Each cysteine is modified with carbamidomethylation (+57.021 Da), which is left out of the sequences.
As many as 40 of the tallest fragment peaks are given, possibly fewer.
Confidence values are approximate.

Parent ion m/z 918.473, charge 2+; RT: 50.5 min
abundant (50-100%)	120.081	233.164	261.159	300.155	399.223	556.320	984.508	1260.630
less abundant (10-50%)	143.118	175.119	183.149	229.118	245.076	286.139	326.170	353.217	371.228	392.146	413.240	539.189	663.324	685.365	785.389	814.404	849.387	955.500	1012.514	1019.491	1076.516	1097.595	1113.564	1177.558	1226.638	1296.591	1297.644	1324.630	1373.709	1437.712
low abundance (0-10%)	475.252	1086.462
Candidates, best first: {"LDAVIFTGGIGENAGM(ox)VR": 0.99}
Mods: oxidation on M16; Formula: C79H130N22O26S; Monoisotopic mass: 1834.9247 Da; Intensity explained: 58%; Order not fixed by the main ion series: L1-D2, G9-I10, G11-E12, N13-V17
Fragment matches:
y1: 175.12
y6: 663.32
y8: 849.39
y10: 1019.49
y11: 1076.52
y12: 1177.56
y13: 1324.63
y14: 1437.71
b2: 229.12
b3: 300.16
b4: 399.22
y8-CH4SO: 785.39
y10-CH4SO: 955.50
y11-CH4SO: 1012.51
y12-CH4SO: 1113.56
y13-CH4SO: 1260.63
y14-CH4SO: 1373.71
a4: 371.23
int(DAV): 286.14
F immonium: 120.08

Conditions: Cleaved with trypsin. Fragment spectra were generated by HCD and measured on Q Exactive.